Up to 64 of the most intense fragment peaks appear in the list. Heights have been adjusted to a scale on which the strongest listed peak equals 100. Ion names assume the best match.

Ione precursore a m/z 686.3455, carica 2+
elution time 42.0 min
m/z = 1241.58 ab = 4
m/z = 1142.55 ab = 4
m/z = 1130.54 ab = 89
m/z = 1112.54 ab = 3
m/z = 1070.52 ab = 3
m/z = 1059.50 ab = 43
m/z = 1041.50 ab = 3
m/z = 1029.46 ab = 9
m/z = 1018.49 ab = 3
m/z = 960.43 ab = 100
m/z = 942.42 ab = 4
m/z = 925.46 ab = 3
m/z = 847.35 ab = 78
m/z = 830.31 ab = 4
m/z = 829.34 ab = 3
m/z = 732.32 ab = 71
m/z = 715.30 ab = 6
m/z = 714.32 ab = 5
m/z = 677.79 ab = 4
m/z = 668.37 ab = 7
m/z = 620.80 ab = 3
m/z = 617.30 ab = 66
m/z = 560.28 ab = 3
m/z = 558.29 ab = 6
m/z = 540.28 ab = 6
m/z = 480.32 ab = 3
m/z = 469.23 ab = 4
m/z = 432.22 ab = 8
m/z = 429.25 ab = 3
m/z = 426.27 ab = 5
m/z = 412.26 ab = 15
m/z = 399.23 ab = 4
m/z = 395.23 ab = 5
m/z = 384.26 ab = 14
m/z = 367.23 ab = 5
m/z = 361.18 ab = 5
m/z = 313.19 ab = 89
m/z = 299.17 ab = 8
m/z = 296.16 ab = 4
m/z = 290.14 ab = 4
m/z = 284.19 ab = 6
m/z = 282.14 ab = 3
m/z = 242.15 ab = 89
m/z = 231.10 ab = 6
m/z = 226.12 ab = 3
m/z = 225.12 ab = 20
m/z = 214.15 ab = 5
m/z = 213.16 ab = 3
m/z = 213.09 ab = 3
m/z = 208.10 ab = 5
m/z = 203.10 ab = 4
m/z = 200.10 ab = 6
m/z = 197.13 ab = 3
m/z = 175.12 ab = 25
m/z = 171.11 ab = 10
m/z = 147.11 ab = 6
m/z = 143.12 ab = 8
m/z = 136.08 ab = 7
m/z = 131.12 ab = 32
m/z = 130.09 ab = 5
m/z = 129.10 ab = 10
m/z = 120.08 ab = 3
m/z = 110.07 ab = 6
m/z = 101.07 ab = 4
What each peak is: {"101.07": "immonium Q", "143.12": "int(AV-CO)", "171.11": "int(AV)", "175.12": "y1+", "200.10": "int(QA)", "213.16": "int(VL)", "214.15": "a2+", "225.12": "b2-NH3+", "242.15": "b2+", "284.19": "int(AVL)", "290.14": "y2+", "296.16": "b3-NH3+", "299.17": "int(QAV)", "313.19": "b3+", "361.18": "y3+", "384.26": "a4+", "395.23": "b4-NH3+", "399.23": "int(AVLD)", "412.26": "b4+", "432.22": "y4+", "560.28": "y5+", "617.30": "y6+", "620.80": "y12-H2O++", "714.32": "y7-H2O+", "715.30": "y7-NH3+", "732.32": "y7+", "829.34": "y8-H2O+", "847.35": "y8+", "942.42": "y9-H2O+", "960.43": "y9+", "1041.50": "y10-H2O+", "1059.50": "y10+", "1112.54": "y11-H2O+", "1130.54": "y11+"}
ID: LQAVLDN(+0.98)GQAADR (prob. 0.99)
Chemical formula: C56H94N18O22; Precursor mass error: -1.9 ppm; Matched intensity: 83%; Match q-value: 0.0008; Order taken from the database: L1-Q2

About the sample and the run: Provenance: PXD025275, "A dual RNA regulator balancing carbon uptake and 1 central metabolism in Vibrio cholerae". The biological material was derived from Vibrio cholerae O1 biovar El Tor str. N16961. The sample: material: cell lysate immunoprecipitate; genotype: wild type with SPA-tagged vcdP over-expression plasmid; treatment: anti-FLAG pull-down; medium: LB; time: mid-log phase. Digestion: trypsin. Fragmentation: HCD; instrument: Q Exactive Plus.